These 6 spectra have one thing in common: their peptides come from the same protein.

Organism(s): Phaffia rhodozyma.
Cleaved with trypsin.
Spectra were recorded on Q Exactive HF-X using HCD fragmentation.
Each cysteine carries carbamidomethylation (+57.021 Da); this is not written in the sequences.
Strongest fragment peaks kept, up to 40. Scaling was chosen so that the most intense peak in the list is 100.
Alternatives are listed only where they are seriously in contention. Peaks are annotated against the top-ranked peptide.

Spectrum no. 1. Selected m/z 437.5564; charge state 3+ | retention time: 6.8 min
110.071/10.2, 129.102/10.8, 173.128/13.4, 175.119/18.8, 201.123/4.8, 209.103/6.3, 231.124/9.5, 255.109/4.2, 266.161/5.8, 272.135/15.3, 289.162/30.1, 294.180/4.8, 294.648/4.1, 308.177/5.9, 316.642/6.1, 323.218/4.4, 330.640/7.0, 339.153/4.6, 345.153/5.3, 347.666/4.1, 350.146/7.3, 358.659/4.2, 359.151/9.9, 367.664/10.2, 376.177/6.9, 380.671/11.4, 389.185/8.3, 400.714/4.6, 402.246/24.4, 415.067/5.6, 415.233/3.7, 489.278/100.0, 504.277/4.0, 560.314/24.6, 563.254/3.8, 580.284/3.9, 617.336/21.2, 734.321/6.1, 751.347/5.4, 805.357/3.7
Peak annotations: 110.071: imm(H), 173.128: int. SI-CO, 175.119: y1, 201.123: int. SI, 209.103: int. HA, 266.161: b2, 272.135: y2-NH3, 289.162: y2, 339.153: b6-NH3^2, 347.666: b6^2, 367.664: b7-NH3^2, 376.177: b7^2, 402.246: y3, 489.278: y4, 560.314: y5, 563.254: b5-NH3, 580.284: b5, 617.336: y6, 734.321: b7-NH3, 751.347: b7, 805.357: b8-NH3
Putative peptide: KHAENNGASINR (confident, 99%)

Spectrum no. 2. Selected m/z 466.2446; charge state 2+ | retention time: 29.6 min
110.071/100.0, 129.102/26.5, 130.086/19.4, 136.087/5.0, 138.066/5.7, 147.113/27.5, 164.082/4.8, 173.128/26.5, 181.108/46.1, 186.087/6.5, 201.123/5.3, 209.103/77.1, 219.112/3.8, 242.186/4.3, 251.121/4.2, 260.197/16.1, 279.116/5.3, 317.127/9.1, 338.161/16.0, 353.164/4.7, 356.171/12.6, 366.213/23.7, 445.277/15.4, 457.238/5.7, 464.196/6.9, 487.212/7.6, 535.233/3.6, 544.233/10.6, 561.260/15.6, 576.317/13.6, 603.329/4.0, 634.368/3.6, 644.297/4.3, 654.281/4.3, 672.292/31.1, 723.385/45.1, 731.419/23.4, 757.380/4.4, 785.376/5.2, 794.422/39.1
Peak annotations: 110.071: imm(H), 129.102: y1-H2O, 130.086: y1-NH3, 147.113: y1, 181.108: a2, 186.087: int. GQ, 209.103: b2, 219.112: int. AF, 242.186: y2-H2O, 251.121: int. FM-CO, 260.197: y2, 279.116: int. FM, 317.127: int. MGQ, 338.161: b3-H2O, 356.171: b3, 445.277: y4, 457.238: p-H2O^2, 464.196: int. FMGQ, 487.212: b4, 544.233: b5, 576.317: y5, 644.297: a6, 654.281: b6-H2O, 672.292: b6, 723.385: y6, 757.380: a7, 785.376: b7, 794.422: y7
Putative peptide: HAFMGQLK (confident, 99%)

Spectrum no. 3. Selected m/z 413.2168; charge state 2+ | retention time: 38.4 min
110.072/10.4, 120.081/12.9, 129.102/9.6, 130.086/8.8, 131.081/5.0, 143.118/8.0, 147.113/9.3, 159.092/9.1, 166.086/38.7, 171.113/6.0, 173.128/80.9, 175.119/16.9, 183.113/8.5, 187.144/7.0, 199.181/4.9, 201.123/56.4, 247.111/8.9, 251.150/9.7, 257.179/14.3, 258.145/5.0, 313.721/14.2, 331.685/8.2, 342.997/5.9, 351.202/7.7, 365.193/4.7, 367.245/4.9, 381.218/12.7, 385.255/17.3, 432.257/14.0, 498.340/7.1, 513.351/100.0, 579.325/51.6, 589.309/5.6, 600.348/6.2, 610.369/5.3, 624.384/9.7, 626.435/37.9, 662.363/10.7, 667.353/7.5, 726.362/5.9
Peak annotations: 120.081: imm(F), 175.119: y1, 183.113: b2-CH4SO, 247.111: b2, 381.218: p-CH4SO^2, 432.257: y4, 579.325: y5, 662.363: y6-CH4SO, 726.362: y6
Putative peptide: VM(+15.99)FSVAR (confident, 98%)

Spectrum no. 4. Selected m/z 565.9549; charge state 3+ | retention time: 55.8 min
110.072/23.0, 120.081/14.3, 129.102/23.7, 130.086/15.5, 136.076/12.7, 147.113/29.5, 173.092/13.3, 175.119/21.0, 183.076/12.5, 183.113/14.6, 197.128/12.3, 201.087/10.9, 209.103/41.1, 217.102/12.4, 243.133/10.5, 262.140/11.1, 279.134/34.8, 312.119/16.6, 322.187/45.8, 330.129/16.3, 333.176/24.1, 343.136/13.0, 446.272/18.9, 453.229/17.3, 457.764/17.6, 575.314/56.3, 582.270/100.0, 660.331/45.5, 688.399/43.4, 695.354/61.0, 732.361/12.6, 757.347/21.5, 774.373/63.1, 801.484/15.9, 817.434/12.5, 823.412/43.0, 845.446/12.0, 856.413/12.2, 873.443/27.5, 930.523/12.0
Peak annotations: 110.072: imm(H), 129.102: y1-H2O, 130.086: y1-NH3, 147.113: y1, 209.103: b2, 243.133: int. EI, 262.140: y2, 322.187: b3, 333.176: y3, 343.136: int. NGGN, 453.229: b4, 582.270: b5, 660.331: y7, 695.354: b6, 757.347: y8-NH3, 774.373: y8, 823.412: b7, 856.413: y9-NH3, 873.443: y9
Putative peptide: AHLMEIQVNGGNVADK (confident, 99%)

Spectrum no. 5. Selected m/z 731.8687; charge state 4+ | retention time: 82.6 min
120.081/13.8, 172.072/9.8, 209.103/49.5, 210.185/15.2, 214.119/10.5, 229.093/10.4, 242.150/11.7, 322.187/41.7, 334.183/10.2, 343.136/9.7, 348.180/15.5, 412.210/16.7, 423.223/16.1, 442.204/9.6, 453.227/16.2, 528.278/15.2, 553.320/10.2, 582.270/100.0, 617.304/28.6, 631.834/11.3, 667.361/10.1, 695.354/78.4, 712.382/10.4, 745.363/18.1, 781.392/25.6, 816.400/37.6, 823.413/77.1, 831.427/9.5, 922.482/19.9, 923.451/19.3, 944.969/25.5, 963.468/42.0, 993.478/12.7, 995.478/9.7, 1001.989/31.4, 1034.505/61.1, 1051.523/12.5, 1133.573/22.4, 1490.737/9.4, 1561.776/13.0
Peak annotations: 120.081: imm(F), 172.072: int. NG, 209.103: b2, 214.119: int. VN, 229.093: int. NGG, 242.150: int. IQ, 322.187: b3, 343.136: int. NGGN, 348.180: b6^2, 412.210: b7^2, 423.223: y3, 453.227: b4, 528.278: int. VADK(+114.04), 582.270: b5, 617.304: y5, 667.361: a6, 695.354: b6, 745.363: y6, 781.392: y13^2, 816.400: y7, 823.413: b7, 922.482: b8, 944.969: y17^2, 963.468: y8, 993.478: y18-NH3^2, 1001.989: y18^2, 1034.505: y9, 1051.523: y19^2, 1133.573: y10, 1490.737: y12, 1561.776: y13
Putative peptide: AHLMEIQVNGGNVADK(+114.04)VAFAQGHFEK (confident, 99%)

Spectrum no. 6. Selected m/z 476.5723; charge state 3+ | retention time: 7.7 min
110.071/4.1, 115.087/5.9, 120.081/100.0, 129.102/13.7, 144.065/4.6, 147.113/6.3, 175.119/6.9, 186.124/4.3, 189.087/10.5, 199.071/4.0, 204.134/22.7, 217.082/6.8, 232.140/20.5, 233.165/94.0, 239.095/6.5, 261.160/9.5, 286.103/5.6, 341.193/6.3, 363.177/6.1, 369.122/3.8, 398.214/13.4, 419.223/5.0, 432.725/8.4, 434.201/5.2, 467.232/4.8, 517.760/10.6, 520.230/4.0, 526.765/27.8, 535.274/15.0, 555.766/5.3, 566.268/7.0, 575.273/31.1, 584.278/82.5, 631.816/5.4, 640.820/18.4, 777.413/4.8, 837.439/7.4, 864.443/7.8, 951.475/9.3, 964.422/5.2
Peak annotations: 110.071: imm(H), 120.081: imm(F), 129.102: y1-H2O, 147.113: y1, 186.124: y2-H2O, 189.087: int. TS, 199.071: int. DT-H2O, 204.134: y2, 217.082: int. DT, 233.165: a2, 261.160: b2, 341.193: y3, 398.214: y4, 432.725: y7^2, 467.232: y8-H2O^2, 517.760: y9-H2O^2, 526.765: y9^2, 535.274: y5, 575.273: y10-H2O^2, 584.278: y10^2, 631.816: y11-H2O^2, 640.820: y11^2, 777.413: y6, 864.443: y7, 951.475: y8
Putative peptide: FIDTSSK(+114.04)HGHGK (confident, 99%)

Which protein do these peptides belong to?
60s ribosomal protein l3 (A0A0F7SSD0).

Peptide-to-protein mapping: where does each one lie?
KHAENNGASINR (136-147), AHLMEIQVNGGNVADK (177-192), AHLMEIQVNGGNVADKVAFAQGHFEK (177-202), VMFSVAR (261-267), FIDTSSKHGHGK (359-370), HAFMGQLK (378-385).

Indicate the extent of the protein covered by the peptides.
65/388 residues (17%).